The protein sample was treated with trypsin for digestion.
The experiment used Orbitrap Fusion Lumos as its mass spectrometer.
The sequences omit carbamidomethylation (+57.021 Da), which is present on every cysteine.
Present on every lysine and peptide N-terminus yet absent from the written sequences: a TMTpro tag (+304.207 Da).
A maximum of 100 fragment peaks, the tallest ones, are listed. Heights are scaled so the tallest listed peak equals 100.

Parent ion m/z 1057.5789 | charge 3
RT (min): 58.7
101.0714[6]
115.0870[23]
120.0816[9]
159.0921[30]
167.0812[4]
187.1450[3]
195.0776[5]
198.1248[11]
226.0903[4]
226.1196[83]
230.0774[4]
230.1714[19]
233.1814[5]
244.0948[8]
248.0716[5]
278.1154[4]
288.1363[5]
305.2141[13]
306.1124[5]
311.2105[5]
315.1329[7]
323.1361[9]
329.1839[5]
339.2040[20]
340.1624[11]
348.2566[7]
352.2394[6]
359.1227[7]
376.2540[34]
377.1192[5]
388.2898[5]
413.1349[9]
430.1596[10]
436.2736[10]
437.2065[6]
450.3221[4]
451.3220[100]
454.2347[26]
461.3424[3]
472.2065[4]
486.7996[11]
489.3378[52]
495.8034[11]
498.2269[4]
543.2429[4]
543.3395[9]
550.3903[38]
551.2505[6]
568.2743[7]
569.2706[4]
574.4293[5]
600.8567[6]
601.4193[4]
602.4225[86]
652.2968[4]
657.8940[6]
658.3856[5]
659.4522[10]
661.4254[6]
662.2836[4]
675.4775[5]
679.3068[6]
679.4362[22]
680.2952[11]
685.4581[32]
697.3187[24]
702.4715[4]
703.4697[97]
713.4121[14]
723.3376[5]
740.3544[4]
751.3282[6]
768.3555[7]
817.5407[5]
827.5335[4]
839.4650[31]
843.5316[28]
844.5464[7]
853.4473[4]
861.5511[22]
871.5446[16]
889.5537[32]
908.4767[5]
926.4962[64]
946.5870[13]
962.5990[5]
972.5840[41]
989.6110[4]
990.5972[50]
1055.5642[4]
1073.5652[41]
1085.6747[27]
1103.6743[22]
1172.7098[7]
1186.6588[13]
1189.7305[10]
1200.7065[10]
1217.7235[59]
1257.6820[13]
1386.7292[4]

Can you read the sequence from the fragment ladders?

Taking the precursor at m/z 1057.5789 with its charge of 3+, we get a neutral mass of 3169.715 Da.

y ions read from the C-terminal end; the starting point is water plus a proton (19.018):
y1 451.3220: +432.3042 = K(+304.21)
y2 550.3903: +99.0683 = V
y3 679.4362: +129.0459 = E
y4 839.4650: +160.0288 = C(+57.02)
y5 926.4962: +87.0312 = S
y6 1073.5652: +147.0690 = F
y7 1186.6588: +113.0936 = L/I
y8 1257.6820: +71.0232 = A
y9 1386.7292: +129.0472 = E
From: last y ion; to: whole peptide (MH+); difference: 1783.99 = a gap (residues unknown)

b series | from N-terminus | start H+ (1.007):
b1 376.2540: +375.2467 = A with the terminal +304.21
b2 489.3378: +113.0838 = L/I
b3 602.4225: +113.0847 = L/I
b4 703.4697: +101.0472 = T
b5 889.5537: +186.0840 = W
b6 990.5972: +101.0435 = T
b7 1103.6743: +113.0771 = L/I
b8 1217.7235: +114.0492 = N

Joining the ladders at b 1217.7235 and y 1386.7292: 567.28 = a gap (residues unknown)

Together the steps give ALLTWTLN<567.28>EALFSCEVK, with each open stretch written as its mass. Each L may be isoleucine.

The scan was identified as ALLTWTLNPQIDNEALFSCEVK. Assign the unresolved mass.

567.28 Da is PQIDN, whose residues add up to 567.265.
Calculated mass 3169.698 Da; observed 3169.715 Da.

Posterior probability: 99%
Assignments:
451.3220 y1
550.3903 y2
679.4362 y3
839.4650 y4
926.4962 y5
1073.5652 y6
1186.6588 y7
1257.6820 y8
1386.7292 y9
376.2540 b1
489.3378 b2
602.4225 b3
703.4697 b4
889.5537 b5
990.5972 b6
1103.6743 b7
1217.7235 b8
661.4254 y3-H2O
1055.5642 y6-H2O
685.4581 b4-H2O
871.5446 b5-H2O
972.5840 b6-H2O
1085.6747 b7-H2O
1200.7065 b8-NH3
348.2566 a1
461.3424 a2
574.4293 a3
675.4775 a4
861.5511 a5
962.5990 a6
1189.7305 a8
198.1248 internal-PQ-CO
226.1196 internal-PQ
230.0774 internal-DN
244.0948 internal-NE
248.0716 internal-SC
288.1363 internal-TW
315.1329 internal-NEA
329.1839 internal-TLN
339.2040 internal-PQI
340.1624 internal-NPQ
359.1227 internal-DNE
430.1596 internal-DNEA
454.2347 internal-PQID
472.2065 internal-IDNE
568.2743 internal-PQIDN
697.3187 internal-PQIDNE
101.0714 immonium Q
120.0816 immonium F
159.0921 immonium W
305.2141 intact tag